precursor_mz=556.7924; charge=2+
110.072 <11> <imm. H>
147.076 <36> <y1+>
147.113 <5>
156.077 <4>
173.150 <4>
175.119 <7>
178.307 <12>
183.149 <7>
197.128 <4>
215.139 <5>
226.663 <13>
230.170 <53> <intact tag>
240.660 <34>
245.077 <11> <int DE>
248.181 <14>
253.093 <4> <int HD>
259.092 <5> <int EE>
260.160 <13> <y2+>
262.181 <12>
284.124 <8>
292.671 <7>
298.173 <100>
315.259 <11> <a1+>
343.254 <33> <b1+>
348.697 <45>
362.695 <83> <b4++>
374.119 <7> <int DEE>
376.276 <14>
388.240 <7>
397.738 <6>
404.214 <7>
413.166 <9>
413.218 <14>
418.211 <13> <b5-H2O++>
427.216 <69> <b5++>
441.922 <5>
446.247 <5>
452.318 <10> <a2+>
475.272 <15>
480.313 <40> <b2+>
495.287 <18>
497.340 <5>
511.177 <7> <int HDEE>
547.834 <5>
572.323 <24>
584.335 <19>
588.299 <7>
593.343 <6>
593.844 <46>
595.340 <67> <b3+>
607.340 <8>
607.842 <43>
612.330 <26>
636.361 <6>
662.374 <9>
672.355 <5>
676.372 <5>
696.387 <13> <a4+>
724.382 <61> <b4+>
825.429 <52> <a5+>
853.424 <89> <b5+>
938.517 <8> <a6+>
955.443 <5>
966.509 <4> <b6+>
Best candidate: [+229.1629]-LHDEEIQ, probability 0.95
Formula: C45[13C]4H78N11[15N]O17
Monoisotopic mass: 1111.5712 Da
Cleavages seen: 6 of 6
Protein match: Vimentin (Vim, P20152)
Location: 237-243
Protein's organism: Mus musculus
Cleavage: one end was not made by the enzyme
Order not shown by the fragments: none

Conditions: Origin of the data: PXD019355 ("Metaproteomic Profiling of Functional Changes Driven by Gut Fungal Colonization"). The analysed material came from Mus musculus. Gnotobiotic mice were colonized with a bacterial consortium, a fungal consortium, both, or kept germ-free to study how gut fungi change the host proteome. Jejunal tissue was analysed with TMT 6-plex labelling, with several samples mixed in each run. Experimental condition: material: jejunal tissue. Digested with trypsin. For these measurements the instrument was Orbitrap Fusion Lumos and fragmentation was done by HCD.